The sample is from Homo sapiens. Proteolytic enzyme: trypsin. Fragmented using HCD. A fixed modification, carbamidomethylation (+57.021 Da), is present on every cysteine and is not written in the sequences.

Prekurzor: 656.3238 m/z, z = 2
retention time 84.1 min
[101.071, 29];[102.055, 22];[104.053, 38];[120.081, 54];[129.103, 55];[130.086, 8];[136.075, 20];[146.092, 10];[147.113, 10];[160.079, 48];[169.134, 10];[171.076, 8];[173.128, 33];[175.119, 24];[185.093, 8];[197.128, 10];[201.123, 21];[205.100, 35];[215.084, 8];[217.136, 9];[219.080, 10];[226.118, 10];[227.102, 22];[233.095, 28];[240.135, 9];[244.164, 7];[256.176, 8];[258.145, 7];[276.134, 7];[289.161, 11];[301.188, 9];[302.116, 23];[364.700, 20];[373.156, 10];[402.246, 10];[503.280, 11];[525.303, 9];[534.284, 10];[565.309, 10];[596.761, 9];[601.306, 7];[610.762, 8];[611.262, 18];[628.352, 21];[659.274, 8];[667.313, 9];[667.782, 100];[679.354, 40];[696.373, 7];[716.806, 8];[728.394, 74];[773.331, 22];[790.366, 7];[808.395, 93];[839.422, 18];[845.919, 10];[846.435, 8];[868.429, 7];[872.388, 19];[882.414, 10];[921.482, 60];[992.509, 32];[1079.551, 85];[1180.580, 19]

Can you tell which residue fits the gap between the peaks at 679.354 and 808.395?
Gap: 129.041 | Match: glutamate (E) | Residue mass: 129.043

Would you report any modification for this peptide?
No, none to report.

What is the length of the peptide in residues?
11 amino acid residues.

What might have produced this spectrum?
MTSALENYINR
Estimated probability: 0.99

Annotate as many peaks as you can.
808.395 [y6]; 1079.551 [y9]; 921.482 [y7]; 679.354 [y5]; 104.053 [immonium M]; 205.100 [a2]; 992.509 [y8]; 233.095 [b2]; 175.119 [y1]; 302.116 [b3-H2O]; 102.055 [immonium E]; 136.075 [immonium Y]; 1180.580 [y10]; 289.161 [y2]; 565.309 [y4]; 402.246 [y3]; 373.156 [b4-H2O]; 215.084 [b2-H2O]

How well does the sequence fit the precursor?
Calculation gives m/z 656.3217, hence an error of +3.2 ppm.

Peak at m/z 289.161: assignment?
At m/z 289.161 the ion is y2, which denotes the last 2 residues (NR), charge 1+.